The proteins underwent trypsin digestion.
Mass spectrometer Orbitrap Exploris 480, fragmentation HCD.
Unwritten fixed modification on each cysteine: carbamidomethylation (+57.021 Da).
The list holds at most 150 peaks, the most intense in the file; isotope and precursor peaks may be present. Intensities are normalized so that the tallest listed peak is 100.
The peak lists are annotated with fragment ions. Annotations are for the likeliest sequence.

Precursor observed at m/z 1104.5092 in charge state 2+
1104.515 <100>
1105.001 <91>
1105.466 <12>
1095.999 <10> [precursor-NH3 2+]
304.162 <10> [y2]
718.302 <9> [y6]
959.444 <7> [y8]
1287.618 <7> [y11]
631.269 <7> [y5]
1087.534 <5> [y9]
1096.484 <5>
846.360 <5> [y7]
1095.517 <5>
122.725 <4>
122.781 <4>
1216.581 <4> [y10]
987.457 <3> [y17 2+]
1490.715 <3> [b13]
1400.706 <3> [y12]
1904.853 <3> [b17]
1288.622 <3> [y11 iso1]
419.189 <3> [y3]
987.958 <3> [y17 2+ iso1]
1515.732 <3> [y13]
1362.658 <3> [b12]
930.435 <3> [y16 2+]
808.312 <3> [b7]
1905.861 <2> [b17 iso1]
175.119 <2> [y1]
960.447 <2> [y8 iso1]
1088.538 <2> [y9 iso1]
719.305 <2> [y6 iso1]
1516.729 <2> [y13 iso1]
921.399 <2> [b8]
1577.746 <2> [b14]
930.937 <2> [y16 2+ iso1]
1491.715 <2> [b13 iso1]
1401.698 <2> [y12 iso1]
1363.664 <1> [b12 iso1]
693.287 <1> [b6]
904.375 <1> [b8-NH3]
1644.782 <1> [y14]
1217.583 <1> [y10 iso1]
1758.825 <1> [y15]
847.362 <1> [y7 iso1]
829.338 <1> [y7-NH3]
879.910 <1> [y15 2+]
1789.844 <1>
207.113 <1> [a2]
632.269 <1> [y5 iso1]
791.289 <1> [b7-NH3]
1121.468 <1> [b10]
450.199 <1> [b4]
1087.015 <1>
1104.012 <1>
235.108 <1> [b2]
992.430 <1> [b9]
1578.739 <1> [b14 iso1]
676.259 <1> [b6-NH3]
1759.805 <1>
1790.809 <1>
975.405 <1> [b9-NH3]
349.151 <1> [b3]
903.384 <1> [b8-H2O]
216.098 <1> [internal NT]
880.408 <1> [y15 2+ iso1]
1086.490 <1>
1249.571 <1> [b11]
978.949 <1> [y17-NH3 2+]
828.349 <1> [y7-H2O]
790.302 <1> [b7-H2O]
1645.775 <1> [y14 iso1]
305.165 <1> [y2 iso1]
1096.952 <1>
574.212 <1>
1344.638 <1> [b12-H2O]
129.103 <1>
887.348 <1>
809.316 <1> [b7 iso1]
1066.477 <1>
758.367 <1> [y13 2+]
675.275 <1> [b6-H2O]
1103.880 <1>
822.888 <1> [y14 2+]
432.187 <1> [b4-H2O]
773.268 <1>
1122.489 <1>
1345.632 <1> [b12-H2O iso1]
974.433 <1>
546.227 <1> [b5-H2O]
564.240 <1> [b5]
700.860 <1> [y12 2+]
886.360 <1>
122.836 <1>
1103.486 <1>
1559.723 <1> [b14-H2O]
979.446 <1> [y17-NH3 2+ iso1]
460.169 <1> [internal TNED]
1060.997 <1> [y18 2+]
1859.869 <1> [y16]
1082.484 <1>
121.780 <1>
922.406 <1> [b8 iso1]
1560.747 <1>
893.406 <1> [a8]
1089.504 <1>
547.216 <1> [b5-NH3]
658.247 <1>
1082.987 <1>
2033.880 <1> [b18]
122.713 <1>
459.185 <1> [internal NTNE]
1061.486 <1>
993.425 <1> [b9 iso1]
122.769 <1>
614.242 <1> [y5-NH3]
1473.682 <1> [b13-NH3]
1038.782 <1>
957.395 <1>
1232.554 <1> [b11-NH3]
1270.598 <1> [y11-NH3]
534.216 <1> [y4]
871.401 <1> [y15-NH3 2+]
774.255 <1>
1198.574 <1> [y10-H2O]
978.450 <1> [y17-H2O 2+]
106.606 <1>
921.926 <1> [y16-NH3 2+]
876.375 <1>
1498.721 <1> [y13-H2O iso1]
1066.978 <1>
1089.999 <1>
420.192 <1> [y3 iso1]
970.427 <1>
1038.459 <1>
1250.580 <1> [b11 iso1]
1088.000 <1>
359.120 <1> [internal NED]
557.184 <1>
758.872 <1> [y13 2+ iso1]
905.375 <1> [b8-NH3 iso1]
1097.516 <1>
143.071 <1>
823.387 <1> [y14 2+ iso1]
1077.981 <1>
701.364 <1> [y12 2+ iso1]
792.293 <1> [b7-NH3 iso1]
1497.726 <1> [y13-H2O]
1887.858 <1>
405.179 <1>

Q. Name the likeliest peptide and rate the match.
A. {"SFNTNEDIAEKLQSPDDER": "99%"}

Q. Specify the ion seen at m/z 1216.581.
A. The signal at m/z 1216.581 corresponds to y10, namely the last 10 residues (EKLQSPDDER), charge 1+.

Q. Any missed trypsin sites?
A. The number of missed sites is 1: after K11.

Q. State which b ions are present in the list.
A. b2, b3, b4, b5, b6, b7, b8, b9, b10, b11, b12, b13, b14, b17 and b18.

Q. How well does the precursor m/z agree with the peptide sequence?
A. From the calculated m/z, 1104.5062, an error of +2.7 ppm follows.